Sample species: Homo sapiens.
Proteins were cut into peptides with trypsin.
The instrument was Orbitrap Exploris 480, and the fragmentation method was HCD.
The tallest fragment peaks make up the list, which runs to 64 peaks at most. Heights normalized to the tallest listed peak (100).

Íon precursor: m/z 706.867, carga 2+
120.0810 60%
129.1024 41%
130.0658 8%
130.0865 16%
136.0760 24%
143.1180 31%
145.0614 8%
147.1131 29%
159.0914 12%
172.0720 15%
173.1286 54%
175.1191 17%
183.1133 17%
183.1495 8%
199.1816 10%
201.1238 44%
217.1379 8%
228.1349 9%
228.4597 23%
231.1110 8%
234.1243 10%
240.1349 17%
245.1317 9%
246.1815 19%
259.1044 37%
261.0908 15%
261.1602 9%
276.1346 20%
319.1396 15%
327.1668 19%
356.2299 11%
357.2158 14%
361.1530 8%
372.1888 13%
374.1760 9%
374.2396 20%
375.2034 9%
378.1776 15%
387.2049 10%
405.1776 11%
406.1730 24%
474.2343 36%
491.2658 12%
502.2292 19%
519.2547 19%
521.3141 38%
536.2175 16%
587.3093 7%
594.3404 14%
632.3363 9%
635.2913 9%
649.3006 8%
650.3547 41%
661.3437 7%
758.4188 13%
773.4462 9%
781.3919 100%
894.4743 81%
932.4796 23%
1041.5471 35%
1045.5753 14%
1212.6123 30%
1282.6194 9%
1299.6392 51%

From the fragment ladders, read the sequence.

The neutral mass calculated from the precursor m/z 706.867 and charge 2+ is 1411.719 Da.

Stepping through the y ions from the C-terminus, beginning from water plus a proton (19.018):
y1 147.1131: +128.0953 = K
y2 246.1815: +99.0684 = V
y3 374.2396: +128.0581 = Q
y4 521.3141: +147.0745 = F
y5 650.3547: +129.0406 = E
y6 781.3919: +131.0372 = M
y7 894.4743: +113.0824 = L/I
y8 1041.5471: +147.0728 = F
y10 1212.6123: +171.0652 = maybe G + N; order not shown
y11 1299.6392: +87.0269 = S
End of the y ladder to MH+: 113.09 = L/I

Beginning at a proton (1.007), read the b ions from the N-terminus:
b2 201.1238: +200.1165 = maybe L/I + S, or T + V; order not shown
b4 372.1888: +171.0650 = maybe G + N; order not shown
b5 519.2547: +147.0659 = F
b6 632.3363: +113.0816 = L/I

These singly charged ions give only part of the sequence: LS[171.0650]FLMEFQVK. L is written for L/I.

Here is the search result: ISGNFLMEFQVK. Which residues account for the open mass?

GN accounts for the 171.0650 gap (calc. 171.064).
Calculated mass 1411.717 Da; observed 1411.719 Da.

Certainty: 99%
Peak identities:
* 147.1131 = y1
* 246.1815 = y2
* 374.2396 = y3
* 521.3141 = y4
* 650.3547 = y5
* 781.3919 = y6
* 894.4743 = y7
* 1041.5471 = y8
* 1212.6123 = y10
* 1299.6392 = y11
* 201.1238 = b2
* 372.1888 = b4
* 519.2547 = b5
* 632.3363 = b6
* 129.1024 = y1-H2O
* 130.0865 = y1-NH3
* 356.2299 = y3-H2O
* 357.2158 = y3-NH3
* 1282.6194 = y11-NH3
* 183.1133 = b2-H2O
* 240.1349 = b3-H2O
* 502.2292 = b5-NH3
* 173.1286 = a2
* 491.2658 = a5
* 145.0614 = int. SG
* 172.0720 = int. GN
* 217.1379 = int. LM-CO
* 228.1349 = int. QV
* 245.1317 = int. LM
* 259.1044 = int. SGN
* 261.0908 = int. ME
* 261.1602 = int. FL
* 276.1346 = int. FQ
* 319.1396 = int. GNF
* 374.1760 = int. LME
* 375.2034 = int. NFL
* 405.1776 = int. EFQ
* 406.1730 = int. SGNF
* 536.2175 = int. MEFQ
* 120.0810 = imm F